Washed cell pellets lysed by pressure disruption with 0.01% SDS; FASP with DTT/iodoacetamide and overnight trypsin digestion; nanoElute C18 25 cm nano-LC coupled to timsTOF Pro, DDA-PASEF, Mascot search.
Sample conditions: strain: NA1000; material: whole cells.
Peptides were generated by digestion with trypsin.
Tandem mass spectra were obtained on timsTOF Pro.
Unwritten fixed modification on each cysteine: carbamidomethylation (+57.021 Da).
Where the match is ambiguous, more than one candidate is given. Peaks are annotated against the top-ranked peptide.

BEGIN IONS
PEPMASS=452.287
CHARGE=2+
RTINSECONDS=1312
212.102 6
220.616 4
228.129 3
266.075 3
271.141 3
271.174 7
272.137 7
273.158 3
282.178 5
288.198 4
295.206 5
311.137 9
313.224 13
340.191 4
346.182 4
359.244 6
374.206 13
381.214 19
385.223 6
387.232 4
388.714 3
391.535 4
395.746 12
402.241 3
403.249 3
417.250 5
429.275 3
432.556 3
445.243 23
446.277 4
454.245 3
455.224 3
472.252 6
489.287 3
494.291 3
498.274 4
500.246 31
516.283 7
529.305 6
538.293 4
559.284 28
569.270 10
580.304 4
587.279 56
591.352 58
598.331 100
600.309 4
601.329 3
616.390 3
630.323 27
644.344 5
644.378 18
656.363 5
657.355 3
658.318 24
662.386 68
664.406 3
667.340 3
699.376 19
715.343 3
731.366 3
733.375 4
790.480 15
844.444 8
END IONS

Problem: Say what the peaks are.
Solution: y3 381.214, y4 494.291, y5 591.352, y6 662.386, y7 790.480, y7^2 395.746, b3 313.224, y7-NH3^2 387.232, internal-PLY 374.206, internal-APLY 445.243

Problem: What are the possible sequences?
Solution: LKAPLYAK
How sure: 99%

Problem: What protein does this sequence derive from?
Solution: PD-(D/E)xK nuclease protein (CCNA_03008, A0A0H3CAI3), residues 134 to 141.